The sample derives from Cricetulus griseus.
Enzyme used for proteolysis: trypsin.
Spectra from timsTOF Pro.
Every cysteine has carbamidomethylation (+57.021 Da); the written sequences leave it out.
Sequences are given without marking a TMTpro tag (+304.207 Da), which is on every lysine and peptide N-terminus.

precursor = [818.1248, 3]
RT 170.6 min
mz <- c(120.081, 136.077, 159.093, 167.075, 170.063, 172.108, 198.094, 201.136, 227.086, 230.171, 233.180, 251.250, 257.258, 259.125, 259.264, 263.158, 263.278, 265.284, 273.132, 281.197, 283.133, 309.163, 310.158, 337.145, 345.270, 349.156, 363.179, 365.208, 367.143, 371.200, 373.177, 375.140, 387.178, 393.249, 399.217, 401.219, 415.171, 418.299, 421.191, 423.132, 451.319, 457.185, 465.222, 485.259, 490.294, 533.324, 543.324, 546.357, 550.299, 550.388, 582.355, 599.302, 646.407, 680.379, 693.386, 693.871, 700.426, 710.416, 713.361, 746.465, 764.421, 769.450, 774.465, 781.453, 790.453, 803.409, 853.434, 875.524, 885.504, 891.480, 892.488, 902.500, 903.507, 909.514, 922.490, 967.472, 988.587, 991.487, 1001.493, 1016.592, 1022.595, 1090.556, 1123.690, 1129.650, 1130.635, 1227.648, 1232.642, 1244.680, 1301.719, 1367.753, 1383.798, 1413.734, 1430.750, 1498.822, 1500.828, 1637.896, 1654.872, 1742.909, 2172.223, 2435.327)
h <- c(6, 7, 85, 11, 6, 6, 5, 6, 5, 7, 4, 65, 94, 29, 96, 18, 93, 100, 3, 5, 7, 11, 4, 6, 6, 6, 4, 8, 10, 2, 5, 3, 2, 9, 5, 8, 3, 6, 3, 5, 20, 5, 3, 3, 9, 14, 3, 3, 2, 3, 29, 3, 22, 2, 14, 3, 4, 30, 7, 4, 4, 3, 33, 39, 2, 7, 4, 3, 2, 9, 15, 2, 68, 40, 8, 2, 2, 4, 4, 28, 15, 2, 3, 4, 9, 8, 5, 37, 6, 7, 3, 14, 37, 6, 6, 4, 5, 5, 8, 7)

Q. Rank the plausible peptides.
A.
  IDLQEINNWIQAQMK: 0.99

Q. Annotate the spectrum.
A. 159.093 imm. W | 903.507 b5+ | 909.514 y5+ | 781.453 y4+ | 1430.750 b9+ | 1244.680 b8+ | 774.465 b4+ | 710.416 y3+ | 582.355 y2+ | 1016.592 b6+ | 646.407 b3+ | 451.319 y1+ | 1022.595 y6+ | 892.488 y5-NH3+ | 693.386 y3-NH3+ | 533.324 b2+ | 1413.734 b9-NH3+ | 1130.635 b7+ | 1227.648 b8-NH3+ | 418.299 b1+ | 1654.872 b11-NH3+ | 746.465 a4+ | 764.421 y4-NH3+ | 415.171 NNW internal | 885.504 b5-H2O+

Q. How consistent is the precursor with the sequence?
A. That is an error of +3.4 ppm, since the calculated m/z is 818.1220.

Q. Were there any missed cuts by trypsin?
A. Zero missed sites.

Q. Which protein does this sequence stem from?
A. Pigment epithelium-derived factor isoform X2 (Serpinf1, A0A8C2LP82), residues 175 to 189.

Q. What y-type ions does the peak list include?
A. y1, y2, y3, y4, y5 and y6.